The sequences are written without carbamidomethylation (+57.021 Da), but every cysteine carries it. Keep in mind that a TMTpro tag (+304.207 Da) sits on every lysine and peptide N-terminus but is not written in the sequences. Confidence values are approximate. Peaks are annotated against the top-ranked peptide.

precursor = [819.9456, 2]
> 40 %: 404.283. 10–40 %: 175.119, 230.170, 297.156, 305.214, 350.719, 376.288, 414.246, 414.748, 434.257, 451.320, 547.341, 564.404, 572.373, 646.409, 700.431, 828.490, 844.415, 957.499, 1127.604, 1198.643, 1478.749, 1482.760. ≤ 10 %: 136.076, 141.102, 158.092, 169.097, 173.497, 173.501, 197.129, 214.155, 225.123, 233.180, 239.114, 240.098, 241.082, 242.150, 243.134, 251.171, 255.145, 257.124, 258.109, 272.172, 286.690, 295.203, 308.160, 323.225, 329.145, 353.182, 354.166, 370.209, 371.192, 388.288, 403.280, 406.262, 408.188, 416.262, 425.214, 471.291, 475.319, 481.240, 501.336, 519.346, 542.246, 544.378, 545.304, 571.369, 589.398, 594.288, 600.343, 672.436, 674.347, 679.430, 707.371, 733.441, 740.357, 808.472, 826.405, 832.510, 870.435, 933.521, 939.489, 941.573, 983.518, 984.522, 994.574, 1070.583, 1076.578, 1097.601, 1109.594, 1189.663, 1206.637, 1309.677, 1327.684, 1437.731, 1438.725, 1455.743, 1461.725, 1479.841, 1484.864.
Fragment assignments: immonium Y at 136.076, y1-NH3 at 158.092, y1 at 175.119, y2-NH3 at 255.145, y2 at 272.172, intact tag at 305.214, a1 at 406.262, y4 at 414.246, b1 at 434.257, b2 at 594.288, b3 at 707.371, b4 at 870.435, b5 at 983.518
Suggested sequence: ECIYILEAAPR
Match probability: 90%
Calculated mass: 1637.8772 Da
Matched intensity: 12%
Bonds covered: 8 of 10
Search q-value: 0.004
From protein: Neuropilin and tolloid-like protein 2 (Neto2, C6K2K4)
Protein positions: 71-81
Organism: Rattus norvegicus
Order not shown by the fragments: L6-E7

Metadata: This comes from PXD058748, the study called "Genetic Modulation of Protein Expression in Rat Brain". Biological source: Rattus norvegicus. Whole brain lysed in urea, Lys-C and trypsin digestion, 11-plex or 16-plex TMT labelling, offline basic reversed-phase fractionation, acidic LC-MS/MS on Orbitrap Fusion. Sample conditions: material: whole brain. Cleavage enzyme: trypsin. The fragmentation method was HCD, and the measurements were made on Orbitrap Fusion.